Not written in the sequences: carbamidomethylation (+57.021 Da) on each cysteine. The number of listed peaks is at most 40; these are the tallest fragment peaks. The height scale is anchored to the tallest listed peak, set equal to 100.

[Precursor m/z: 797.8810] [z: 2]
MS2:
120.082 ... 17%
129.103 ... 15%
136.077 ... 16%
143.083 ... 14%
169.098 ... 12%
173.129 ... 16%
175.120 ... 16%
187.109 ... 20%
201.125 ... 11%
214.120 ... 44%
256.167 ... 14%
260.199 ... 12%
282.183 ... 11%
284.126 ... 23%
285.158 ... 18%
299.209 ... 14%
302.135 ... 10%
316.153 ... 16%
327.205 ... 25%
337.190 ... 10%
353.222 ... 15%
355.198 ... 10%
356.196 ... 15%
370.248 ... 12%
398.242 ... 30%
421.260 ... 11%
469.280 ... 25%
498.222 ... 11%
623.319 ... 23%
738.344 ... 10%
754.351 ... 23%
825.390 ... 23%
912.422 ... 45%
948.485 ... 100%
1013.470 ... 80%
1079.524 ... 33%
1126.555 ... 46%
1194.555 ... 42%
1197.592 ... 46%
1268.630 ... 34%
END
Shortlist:
* EATVDMPLDSDVFR - 99%
Elemental formula: C68H107N17O25S; Monoisotopic mass: 1593.7345 Da; Precursor mass error: +8.1 ppm; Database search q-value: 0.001; Order not fixed by the main ion series: E1-T3, P7-L8, S10-D11, V12-F13
Peaks accounted for: Imm-F = 120.082, y1 = 175.120, b3-H2O = 284.126, b3 = 302.135, int(TVD) = 316.153, y3 = 421.260, b5-H2O = 498.222, y5 = 623.319, y6 = 738.344, y8 = 948.485, y9 = 1079.524, y10 = 1194.555

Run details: The sample material stems from Arabidopsis thaliana. Sample conditions: strain: Col-0; genotype: wild type; material: seedlings (cotyledons); treatment: lincomycin; time: 6 days after sowing; extract: soluble protein fraction. Proteins were cut into peptides with trypsin. Instrument used: Q Exactive.